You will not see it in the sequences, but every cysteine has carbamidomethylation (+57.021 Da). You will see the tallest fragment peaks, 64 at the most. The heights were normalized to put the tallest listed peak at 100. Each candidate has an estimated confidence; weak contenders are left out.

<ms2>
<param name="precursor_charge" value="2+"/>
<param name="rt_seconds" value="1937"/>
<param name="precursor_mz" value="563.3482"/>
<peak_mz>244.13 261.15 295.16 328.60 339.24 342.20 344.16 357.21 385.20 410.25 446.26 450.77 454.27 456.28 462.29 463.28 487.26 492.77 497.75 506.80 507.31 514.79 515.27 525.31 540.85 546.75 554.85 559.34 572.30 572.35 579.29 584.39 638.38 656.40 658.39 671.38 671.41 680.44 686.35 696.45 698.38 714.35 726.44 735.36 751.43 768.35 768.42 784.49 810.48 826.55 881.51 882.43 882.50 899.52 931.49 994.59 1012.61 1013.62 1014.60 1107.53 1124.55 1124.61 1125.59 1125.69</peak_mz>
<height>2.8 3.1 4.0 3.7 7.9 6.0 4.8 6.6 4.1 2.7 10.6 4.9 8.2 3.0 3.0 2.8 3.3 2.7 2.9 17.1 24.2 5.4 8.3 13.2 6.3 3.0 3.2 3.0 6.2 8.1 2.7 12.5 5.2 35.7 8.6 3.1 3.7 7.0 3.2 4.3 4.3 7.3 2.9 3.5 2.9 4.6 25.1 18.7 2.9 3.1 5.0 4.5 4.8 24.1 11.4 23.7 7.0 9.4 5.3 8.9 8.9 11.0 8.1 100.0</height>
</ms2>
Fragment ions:
m/z 339.24: internal KPL
m/z 342.20: b3
m/z 357.21: internal LDK
m/z 446.26: y4
m/z 454.27: internal LDKP
m/z 462.29: b8^2
m/z 506.80: y9^2
m/z 559.34: y5
m/z 638.38: y6-18
m/z 656.40: y6
m/z 680.44: b6
m/z 784.49: y7
m/z 881.51: y8-18
m/z 882.50: y8-17
m/z 899.52: y8
m/z 994.59: b9
m/z 1012.61: y9
m/z 1125.69: precursor
Leading candidate: LLDKPLKDAL (0.99)
Mods: none; Precursor error: +1.2 ppm; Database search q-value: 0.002; From protein: Glycine--tRNA ligase beta subunit (glyS, A0A0H3C804); Neutral mass: 1124.682 Da; Order taken from the database: K7-D8

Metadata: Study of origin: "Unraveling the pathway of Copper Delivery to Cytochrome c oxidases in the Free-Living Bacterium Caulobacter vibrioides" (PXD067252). Biological source: Caulobacter vibrioides NA1000. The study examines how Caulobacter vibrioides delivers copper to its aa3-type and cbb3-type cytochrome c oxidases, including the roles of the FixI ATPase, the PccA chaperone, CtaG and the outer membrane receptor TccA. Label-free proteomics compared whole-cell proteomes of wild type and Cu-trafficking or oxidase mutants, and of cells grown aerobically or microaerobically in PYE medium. Sample details: strain: NA1000; material: whole cells. Digestion of the proteins employed trypsin. Spectra were acquired on timsTOF Pro.